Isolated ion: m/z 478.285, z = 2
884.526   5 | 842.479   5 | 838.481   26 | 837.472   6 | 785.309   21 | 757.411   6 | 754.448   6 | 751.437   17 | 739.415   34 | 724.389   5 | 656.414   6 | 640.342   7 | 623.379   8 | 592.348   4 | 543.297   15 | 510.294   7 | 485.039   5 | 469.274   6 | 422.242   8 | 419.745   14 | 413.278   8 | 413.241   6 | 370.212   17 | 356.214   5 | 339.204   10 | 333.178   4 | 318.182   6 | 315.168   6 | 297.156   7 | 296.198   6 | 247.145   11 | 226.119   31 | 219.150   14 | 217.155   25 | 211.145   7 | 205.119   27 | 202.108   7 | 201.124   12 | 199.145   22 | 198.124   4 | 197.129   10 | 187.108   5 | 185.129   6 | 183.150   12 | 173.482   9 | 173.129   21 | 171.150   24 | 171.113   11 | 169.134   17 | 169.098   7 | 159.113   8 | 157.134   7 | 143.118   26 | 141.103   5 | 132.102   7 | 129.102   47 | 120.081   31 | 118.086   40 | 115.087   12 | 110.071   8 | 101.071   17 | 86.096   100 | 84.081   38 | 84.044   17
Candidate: FVAPQPVVV
P(correct): 0.99
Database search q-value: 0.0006 | From protein: Host cell factor 1 (HCFC1, P51610) | Neutral mass: 954.555 Da
Fragment assignments: y1 = 118.086; b7 = 739.415; imm F = 120.081; b8 = 838.481; y2 = 217.155; y2-H2O = 199.145; imm Q = 101.071; imm Q-NH3 = 84.044; b5 = 543.297; a2 = 219.150; b2 = 247.145; y4 = 413.278; PQPV internal = 422.242; APQ internal = 297.156; b6 = 640.342; b3 = 318.182; PVV internal = 296.198

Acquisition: The sample was taken from Homo sapiens. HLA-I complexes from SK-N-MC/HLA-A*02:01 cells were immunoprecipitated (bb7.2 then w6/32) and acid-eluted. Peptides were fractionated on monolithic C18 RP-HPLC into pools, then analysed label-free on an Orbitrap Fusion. Experimental condition: run type: fraction series; strain: SK-N-MC expressing HLA-A*02:01; material: cells; health: Ewing sarcoma; treatment: interferon gamma; dose: 100 IU/mL; time: 24 h; extract: HLA class I peptides (bb7.2 immunoprecipitation); fraction: 9. Was there a digestion step? No, the peptides were measured without protease treatment. Note that the data were acquired on Orbitrap Fusion with HCD fragmentation.